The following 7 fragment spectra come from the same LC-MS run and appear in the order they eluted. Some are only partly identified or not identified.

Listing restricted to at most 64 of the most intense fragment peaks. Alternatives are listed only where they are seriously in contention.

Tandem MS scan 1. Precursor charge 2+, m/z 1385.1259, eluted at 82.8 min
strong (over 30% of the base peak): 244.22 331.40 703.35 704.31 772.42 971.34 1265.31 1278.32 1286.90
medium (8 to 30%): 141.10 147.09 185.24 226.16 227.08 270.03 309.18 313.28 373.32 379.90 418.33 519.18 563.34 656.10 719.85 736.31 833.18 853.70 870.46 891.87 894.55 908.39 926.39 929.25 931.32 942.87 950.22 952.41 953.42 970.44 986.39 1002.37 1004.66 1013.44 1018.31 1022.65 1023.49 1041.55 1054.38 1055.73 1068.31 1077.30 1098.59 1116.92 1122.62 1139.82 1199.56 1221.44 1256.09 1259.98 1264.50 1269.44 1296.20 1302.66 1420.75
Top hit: ISS(ph)ASTPQTSQGRFTAPTS(ph)PSTSSPK as its M+1 isotope
Certainty: 0.20
Other contenders: ISSASTPQT(ph)SQGRFTAPTS(ph)PSTSSPK as its M+1 isotope (0.15); ISSAST(ph)PQTSQGRFTAPTS(ph)PSTSSPK as its M+1 isotope (0.15); ISSASTPQTS(ph)QGRFTAPTS(ph)PSTSSPK as its M+1 isotope (0.10); none of these (0.40)
The fragments leave the site open.
Identified fragments, assuming the first: y1 (147.09); y2-H2O (226.16); y2 (244.22); b3-H3PO4 (270.03); y3 (331.40); y4 (418.33); y5 (519.18); y7 (703.35); y7 13C (704.31); y8-H3PO4 or y14^2 (772.42); y8 (870.46); y17^2 (908.39); y10-H3PO4 (970.44); y9 (971.34); y11-H3PO4 (1041.55); y10 (1068.31)

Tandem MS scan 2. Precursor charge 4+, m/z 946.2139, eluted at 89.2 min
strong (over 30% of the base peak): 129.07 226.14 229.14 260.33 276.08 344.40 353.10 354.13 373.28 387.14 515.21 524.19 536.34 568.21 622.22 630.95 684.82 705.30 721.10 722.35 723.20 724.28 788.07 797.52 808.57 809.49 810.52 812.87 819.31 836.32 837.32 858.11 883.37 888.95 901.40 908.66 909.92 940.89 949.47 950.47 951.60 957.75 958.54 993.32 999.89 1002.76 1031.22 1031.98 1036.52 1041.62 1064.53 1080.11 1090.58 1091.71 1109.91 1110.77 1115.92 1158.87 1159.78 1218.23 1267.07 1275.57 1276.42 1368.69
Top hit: RYSNTTINNANGGTSAGSTTGAALSRS(ph)PSNQQYLLK as its M+1 isotope
Certainty: 0.70
Other contenders: RYSNTTINNANGGTSAGSTTGAALS(ph)RSPSNQQYLLK as its M+1 isotope (0.25)
The fragments leave the site open.
Identified fragments, assuming the first: a1 or y1-H2O (129.07); y2 (260.33); y3 (373.28); y4 (536.34); b10^2 (568.21); b5 (622.22); b6 (723.20); b7 (836.32); b7 13C (837.32); b8 (950.47); b8 13C (951.60); y8 (993.32); b9 (1064.53); y20^2 (1080.11); y9 (1090.58); y21^2 (1115.92); y22^2 (1158.87); y25^2 (1267.07)

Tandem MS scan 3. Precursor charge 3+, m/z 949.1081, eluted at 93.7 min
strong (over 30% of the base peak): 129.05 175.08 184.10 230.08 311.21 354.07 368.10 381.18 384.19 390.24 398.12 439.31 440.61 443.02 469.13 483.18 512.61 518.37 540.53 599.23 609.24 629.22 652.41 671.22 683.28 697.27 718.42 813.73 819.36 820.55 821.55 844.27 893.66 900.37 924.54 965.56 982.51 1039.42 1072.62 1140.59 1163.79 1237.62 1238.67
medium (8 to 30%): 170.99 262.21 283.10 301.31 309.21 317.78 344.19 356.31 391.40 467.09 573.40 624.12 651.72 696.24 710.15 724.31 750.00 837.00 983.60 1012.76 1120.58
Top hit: LNSAAAAAAAAAS(ph)PSNSTPTGYTAEQQSR as its M+1 isotope
Certainty: 0.45
Other contenders: LNSAAAAAAAAASPSNST(ph)PTGYTAEQQSR as its M+1 isotope (0.20); LNS(ph)AAAAAAAAASPSNSTPTGYTAEQQSR as its M+1 isotope (0.10); LNSAAAAAAAAASPSNS(ph)TPTGYTAEQQSR as its M+1 isotope (0.05); none of these (0.20)
The fragments leave the site open.
Identified fragments, assuming the first: y1 (175.08); y2 (262.21); y3 (390.24); y4 (518.37); b7 (599.23); b16^2 (710.15); y6 (718.42); b9-NH3 (724.31); y15^2 (813.73); y7 (819.36); y8 (982.51); y8 13C (983.60); y9 (1039.42); b14-H3PO4 (1120.58); y10 (1140.59); y11 (1237.62); y11 13C (1238.67)

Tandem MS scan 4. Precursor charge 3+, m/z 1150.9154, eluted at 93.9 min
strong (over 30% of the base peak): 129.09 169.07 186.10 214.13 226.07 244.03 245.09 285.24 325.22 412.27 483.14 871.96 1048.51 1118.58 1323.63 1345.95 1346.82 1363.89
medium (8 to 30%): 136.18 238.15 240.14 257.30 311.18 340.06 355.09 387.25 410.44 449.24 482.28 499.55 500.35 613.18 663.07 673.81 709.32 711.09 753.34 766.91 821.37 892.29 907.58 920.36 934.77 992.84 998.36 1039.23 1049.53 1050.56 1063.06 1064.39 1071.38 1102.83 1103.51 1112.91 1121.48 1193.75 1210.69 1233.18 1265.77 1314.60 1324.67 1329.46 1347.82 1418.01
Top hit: NVASGAPVQKEEPEQEEIAPSLPS(ph)RNSIPAPK as its M+1 isotope
Certainty: 0.55
Other contenders: NVASGAPVQKEEPEQEEIAPSLPSRNS(ph)IPAPK as its M+1 isotope (0.25); none of these (0.20)
The fragments leave the site open.
Identified fragments, assuming the first: y1-H2O (129.09); a2 (186.10); b2 (214.13); y2-H2O (226.07); y2 (244.03); a3 (257.30); b3 (285.24); b4-NH3 (355.09); y4 (412.27); b6-H2O (482.28); b6-NH3 (483.14); y12^2 or y13-H3PO4^2 (673.81); y10-H3PO4 (1048.51); y19-H2O^2 (1063.06); y31^3 (1112.91); b12 (1210.69); y12 (1346.82); y12 13C (1347.82)

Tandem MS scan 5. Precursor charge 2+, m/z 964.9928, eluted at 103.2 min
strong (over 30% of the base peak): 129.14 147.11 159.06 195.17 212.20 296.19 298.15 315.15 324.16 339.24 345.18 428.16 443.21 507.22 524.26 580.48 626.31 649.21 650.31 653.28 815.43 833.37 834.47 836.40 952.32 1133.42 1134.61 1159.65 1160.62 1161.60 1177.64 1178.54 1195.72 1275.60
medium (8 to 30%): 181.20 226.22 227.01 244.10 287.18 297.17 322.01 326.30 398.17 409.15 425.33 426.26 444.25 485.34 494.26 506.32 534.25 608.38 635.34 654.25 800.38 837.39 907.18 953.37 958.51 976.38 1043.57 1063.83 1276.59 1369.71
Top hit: KWQPLPPEPLDTT(ph)PTK as its M+1 isotope
Certainty: 0.80
Other contenders: KWQPLPPEPLDT(ph)TPTK as its M+1 isotope (0.15)
The fragments leave the site open.
Identified fragments, assuming the first: y1-H2O (129.14); y1 (147.11); imm(W) (159.06); a2 (287.18); b2-NH3 (298.15); b2 (315.15); y3 (345.18); b3-H2O (425.33); b3-NH3 (426.26); y4-H3PO4 or y8-H3PO4^2 (428.16); b3 (443.21); b3 13C (444.25); b5-H2O (635.34); b5 (653.28); b5 13C (654.25); y8 (952.32); y8 13C (953.37); b8-H2O (958.51); b8 (976.38); y11-H3PO4 (1177.64); y10 (1178.54); y11 (1275.60); y11 13C (1276.59)

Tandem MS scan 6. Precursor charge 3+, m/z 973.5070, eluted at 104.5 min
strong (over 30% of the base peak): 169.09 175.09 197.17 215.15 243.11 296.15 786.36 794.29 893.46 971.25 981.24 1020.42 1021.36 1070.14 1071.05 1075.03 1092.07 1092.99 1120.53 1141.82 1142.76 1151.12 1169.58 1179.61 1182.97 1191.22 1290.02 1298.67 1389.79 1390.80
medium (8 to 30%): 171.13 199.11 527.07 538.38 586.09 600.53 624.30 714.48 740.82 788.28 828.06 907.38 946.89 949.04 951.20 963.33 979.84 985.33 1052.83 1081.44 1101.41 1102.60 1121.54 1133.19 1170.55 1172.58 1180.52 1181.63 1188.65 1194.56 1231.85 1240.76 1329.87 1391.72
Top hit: LEPVVVNQPNRTT(ph)PLSANSTGVSSLTR as its M+1 isotope
Certainty: 0.80
Other contenders: LEPVVVNQPNRT(ph)TPLSANSTGVSSLTR as its M+1 isotope (0.15)
The fragments leave the site open.
Identified fragments, assuming the first: y1 (175.09); a2 (215.15); b2 (243.11); b5 (538.38); b11^2 (624.30); y15^2 (786.36); y22^3 (794.29); y9 (907.38); b17^2 (949.04); y18^2 or y19-H3PO4^2 (971.25); y19^2 (1020.42); y10 (1021.36); b23-H3PO4^2 (1172.58); y12 (1179.61); y12 13C (1180.52); y24^2 (1290.02); y14 (1389.79); y14 13C (1390.80)

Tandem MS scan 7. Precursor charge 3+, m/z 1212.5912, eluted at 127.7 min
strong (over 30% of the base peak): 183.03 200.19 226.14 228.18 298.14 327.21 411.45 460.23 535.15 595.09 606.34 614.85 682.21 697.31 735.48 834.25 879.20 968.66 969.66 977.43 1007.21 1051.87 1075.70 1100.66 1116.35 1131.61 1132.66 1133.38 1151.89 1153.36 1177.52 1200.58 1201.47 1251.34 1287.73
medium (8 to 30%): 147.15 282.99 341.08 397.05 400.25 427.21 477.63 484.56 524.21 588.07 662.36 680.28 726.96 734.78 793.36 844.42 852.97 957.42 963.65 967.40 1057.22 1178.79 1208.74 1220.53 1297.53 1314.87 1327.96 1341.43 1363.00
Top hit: NILEQVDRPLYNLPQTGANISS(ph)PAEVEENSEK as its M+1 isotope
Certainty: 0.75
Other contenders: NILEQVDRPLYNLPQTGANIS(ph)SPAEVEENSEK as its M+1 isotope (0.10); NILEQVDRPLYNLPQT(ph)GANISSPAEVEENSEK as its M+1 isotope (0.10)
The fragments leave the site open.
Identified fragments, assuming the first: y1 (147.15); a2 (200.19); b2 (228.18); b3 (341.08); y5 (606.34); b6-NH3 (680.28); b6 (697.31); y6 (735.48); y15-H3PO4^2 (793.36); y7 (834.25); y8 (963.65); b8 (968.66); y10 (1131.61); y10 13C (1132.66); b10 (1178.79); y11-H3PO4 (1200.58); b24-H3PO4^2 or y12-H3PO4 (1287.73); b24-H2O^2 (1327.96)

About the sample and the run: The sample analysed here came from Saccharomyces cerevisiae. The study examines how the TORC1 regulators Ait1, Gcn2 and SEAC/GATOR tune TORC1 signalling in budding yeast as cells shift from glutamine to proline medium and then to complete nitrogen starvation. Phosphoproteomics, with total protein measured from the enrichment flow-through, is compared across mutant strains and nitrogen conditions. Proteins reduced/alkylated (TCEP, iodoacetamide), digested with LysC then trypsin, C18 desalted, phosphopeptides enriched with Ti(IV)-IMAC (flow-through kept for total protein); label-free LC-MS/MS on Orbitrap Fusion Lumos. Digestion protease: trypsin. Data acquired on Orbitrap Fusion Lumos. Fragment m/z values are accurate only to about 0.5.